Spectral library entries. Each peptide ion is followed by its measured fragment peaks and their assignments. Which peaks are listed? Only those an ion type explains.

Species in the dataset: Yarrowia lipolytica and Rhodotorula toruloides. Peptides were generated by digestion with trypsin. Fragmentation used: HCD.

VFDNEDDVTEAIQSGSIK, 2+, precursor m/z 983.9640
120.080 16 immonium F
147.111 6 y1
219.148 31 a2
230.076 4 int. DN
244.091 4 int. NE
247.142 13 b2
263.104 3 int. FD
347.228 4 y3
359.119 6 int. DNE
362.170 12 b3
377.144 7 int. FDN
404.249 10 y4
474.147 7 int. DNED
476.215 4 b4
491.281 29 y5
506.189 5 int. FDNE
577.260 3 a5
588.228 6 b5-NH3
601.325 4 y6-H2O
602.313 11 y6-NH3
605.255 10 b5
619.340 38 y6
703.260 4 b6-NH3
720.279 4 b6
732.424 26 y7
803.460 34 y8
817.291 4 b7-H2O
818.285 11 b7-NH3
835.308 11 b7
914.497 4 y9-H2O
916.375 3 b8-H2O
917.357 5 b8-NH3
932.504 31 y9
934.384 9 b8
974.964 4 p-H2O++
975.451 4 p-NH3++
1033.551 100 y10
1132.619 29 y11
1247.645 26 y12
1362.675 48 y13
1491.712 12 y14
1605.766 12 y15
1720.781 15 y16
Match confidence: 0.99

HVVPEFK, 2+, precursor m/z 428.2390
110.070 96 immonium H
120.080 37 immonium F
129.101 44 y1-H2O
130.085 34 y1-NH3
147.112 49 y1
209.139 86 a2
227.102 19 int. PE
237.133 95 b2
276.169 12 y2-H2O
294.180 100 y2
318.192 53 b3-H2O
326.170 14 int. VPE
336.202 79 b3
374.170 14 int. PEF
405.212 5 y3-H2O
423.223 4 y3
473.238 4 int. VPEF
520.275 69 y4
534.305 5 a5
562.297 48 b5
601.332 8 y5-H2O
619.344 72 y5
681.369 5 a6
709.368 13 b6
718.412 30 y6
Match confidence: 0.99

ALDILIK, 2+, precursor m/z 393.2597
129.101 9 y1-H2O
130.085 9 y1-NH3
147.112 25 y1
157.132 100 a2
185.127 18 b2
199.179 7 int. IL-CO
201.123 15 int. LD-CO
227.175 5 int. IL
229.117 24 int. LD
260.196 25 y2
300.155 9 b3
342.201 50 int. LDI
373.280 21 y3
455.285 10 int. LDIL
486.364 16 y4
601.391 87 y5
714.476 19 y6
Match confidence: 0.95
Runners-up: ADLLILK (0.05)

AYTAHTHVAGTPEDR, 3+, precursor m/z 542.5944
110.070 5 immonium H
136.074 32 immonium Y
175.118 11 y1
207.112 55 a2
235.106 16 b2
239.112 5 int. HT
258.623 12 y4++
290.145 12 y2
310.149 6 int. TAH
318.144 4 b3-H2O
336.155 5 b3
382.675 5 b7-H2O++
389.180 3 b4-H2O
391.682 18 b7++
411.197 3 int. TAHT
432.212 3 b8-H2O++
441.215 14 b8++
464.559 10 y13+++
467.730 3 b9-H2O++
476.734 11 b9++
491.242 4 y9++
499.214 3 y4-NH3
505.244 5 b10++
516.241 34 y4
518.913 11 y14+++
532.764 4 y10-H2O++
536.589 28 p-H2O+++
546.763 7 b11-H2O++
555.769 5 b11++
601.287 10 y11-H2O++
610.293 22 y11++
617.291 5 y5
636.806 7 y12-H2O++
645.296 3 b6
645.812 21 y12++
656.300 3 y6-H2O
674.309 41 y6
687.330 20 y13-H2O++
696.335 100 y13++
727.337 4 y7-H2O
745.346 61 y7
754.359 3 a7
764.347 7 b7-H2O
768.861 6 y14-H2O++
777.867 14 y14++
782.357 18 b7
844.414 15 y8
981.473 14 y9
1082.519 9 y10
1092.511 3 b11-H2O
Match confidence: 0.99

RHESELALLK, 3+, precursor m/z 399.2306
110.071 17 immonium H
129.102 58 y1-H2O
130.086 78 y1-NH3
147.113 69 y1
147.587 22 b2++
157.133 18 int. LA-CO
185.129 23 int. LA
212.109 23 b3++
217.082 11 int. ES
246.619 22 b4-H2O++
255.625 41 b4++
260.197 58 y2
294.168 57 b2
298.213 22 int. LAL
311.141 24 b5-H2O++
320.146 36 b5++
367.685 13 b6-H2O++
373.283 26 y3
376.689 55 b6++
393.229 13 p-H2O+++
401.206 10 int. SELA
412.208 27 b7++
423.212 21 b3
444.319 53 y4
492.234 12 b4-H2O
510.243 21 b4
557.406 28 y5
611.291 24 a5
621.279 12 b5-H2O
639.287 100 b5
686.447 14 y6
752.369 35 b6
773.480 10 y7
805.393 18 b7-H2O
823.409 73 b7
908.501 23 a8
936.492 24 b8
Match confidence: 0.99